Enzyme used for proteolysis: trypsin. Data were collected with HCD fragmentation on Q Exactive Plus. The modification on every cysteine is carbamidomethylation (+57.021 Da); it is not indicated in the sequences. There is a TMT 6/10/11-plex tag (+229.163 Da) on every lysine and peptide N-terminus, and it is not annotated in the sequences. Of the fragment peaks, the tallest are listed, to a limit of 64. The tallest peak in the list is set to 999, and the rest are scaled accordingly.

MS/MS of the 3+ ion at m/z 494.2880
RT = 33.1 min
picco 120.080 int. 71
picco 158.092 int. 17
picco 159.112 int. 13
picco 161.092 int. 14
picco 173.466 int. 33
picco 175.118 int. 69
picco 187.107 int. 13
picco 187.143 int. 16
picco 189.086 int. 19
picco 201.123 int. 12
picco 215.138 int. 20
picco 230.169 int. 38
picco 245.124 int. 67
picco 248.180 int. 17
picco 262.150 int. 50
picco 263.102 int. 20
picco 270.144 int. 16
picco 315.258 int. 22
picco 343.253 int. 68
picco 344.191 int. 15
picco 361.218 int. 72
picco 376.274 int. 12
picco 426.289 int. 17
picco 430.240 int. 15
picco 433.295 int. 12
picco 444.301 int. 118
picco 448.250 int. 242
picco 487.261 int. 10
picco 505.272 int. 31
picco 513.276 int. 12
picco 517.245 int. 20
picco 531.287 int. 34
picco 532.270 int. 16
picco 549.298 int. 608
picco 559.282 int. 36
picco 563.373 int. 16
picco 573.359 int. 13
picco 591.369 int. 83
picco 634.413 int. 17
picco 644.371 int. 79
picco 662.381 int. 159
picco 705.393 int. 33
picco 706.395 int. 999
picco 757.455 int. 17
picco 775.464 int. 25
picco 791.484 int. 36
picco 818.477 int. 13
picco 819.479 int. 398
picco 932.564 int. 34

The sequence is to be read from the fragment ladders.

The precursor at m/z 494.2880, charge 3+, has a neutral mass of 1479.842 Da.

y ladder, read from the C-terminal end, beginning with water plus a proton (19.018):
y1 175.118: +156.100 = R
y2 262.150: +87.032 = S
y3 361.218: +99.068 = V
y4 448.250: +87.032 = S
y5 549.298: +101.048 = T
y6 662.381: +113.083 = L/I
y7 775.464: +113.083 = L/I
Remainder from the last y ion to MH+: 705.39 = a gap (residues unknown)

Take a proton (1.007) as the start and read the b series from the N-terminus:
b1 343.253: +342.246 = L/I with the terminal +229.16
b2 444.301: +101.048 = T
b3 591.369: +147.068 = F
b4 706.395: +115.026 = D
b5 819.479: +113.084 = L/I
b6 932.564: +113.085 = L/I

With a calculated mass of 1479.850 Da, ITFDLLTSVSR is the matched peptide. Caveat: nothing in these steps tells L from I.

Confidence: 99%
Ion assignments: 120.08 [F immonium], 158.09 [y(1)-NH3], 159.11 [internal SV-CO], 161.09 [internal TS-CO], 175.12 [y(1)], 187.11 [internal SV], 187.14 [internal LT-CO], 189.09 [internal TS], 215.14 [internal LT], 230.17 [tag ion], 245.12 [y(2)-NH3], 262.15 [y(2)], 263.10 [internal FD], 315.26 [a(1)], 343.25 [b(1)], 344.19 [y(3)-NH3], 361.22 [y(3)], 426.29 [b(2)-H2O], 430.24 [y(4)-H2O], 444.30 [b(2)], 448.25 [y(4)], 531.29 [y(5)-H2O], 532.27 [y(5)-NH3], 549.30 [y(5)], 563.37 [a(3)], 573.36 [b(3)-H2O], 591.37 [b(3)], 644.37 [y(6)-H2O], 662.38 [y(6)], 706.40 [b(4)], 757.46 [y(7)-H2O], 775.46 [y(7)], 791.48 [a(5)], 819.48 [b(5)], 932.56 [b(6)]